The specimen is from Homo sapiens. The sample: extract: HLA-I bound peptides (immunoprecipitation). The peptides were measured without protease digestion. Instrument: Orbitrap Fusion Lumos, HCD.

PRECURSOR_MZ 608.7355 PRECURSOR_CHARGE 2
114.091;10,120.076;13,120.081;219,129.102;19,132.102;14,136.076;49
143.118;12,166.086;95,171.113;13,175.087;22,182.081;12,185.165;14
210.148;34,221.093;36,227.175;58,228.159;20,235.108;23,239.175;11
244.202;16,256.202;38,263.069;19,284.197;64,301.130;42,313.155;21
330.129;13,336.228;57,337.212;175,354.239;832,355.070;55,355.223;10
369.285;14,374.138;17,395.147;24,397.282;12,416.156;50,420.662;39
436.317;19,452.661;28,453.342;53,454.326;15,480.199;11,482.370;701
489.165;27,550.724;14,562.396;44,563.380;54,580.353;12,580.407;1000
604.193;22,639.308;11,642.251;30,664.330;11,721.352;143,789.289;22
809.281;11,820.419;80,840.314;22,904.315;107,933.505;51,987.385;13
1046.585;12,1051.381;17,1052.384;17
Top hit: YHDPEM[Oxidation]DFF
Chance of being right: 90%
Other possibilities: n/a
Monoisotopic mass: 1215.4543 Da
Bond coverage: 6 of 8
Observed mass: 1215.456 Da
Fragment annotation:
immonium F 120.081
immonium Y 136.076
y1 166.086
b2 301.130
y2 313.155
b6^2 395.147
b3 416.156
b7^2 452.661
b5 642.251
b6 789.289
b7-CH4SO 840.314
b7 904.315
b8-CH4SO 987.385
b8 1051.381
b8 iso1 1052.384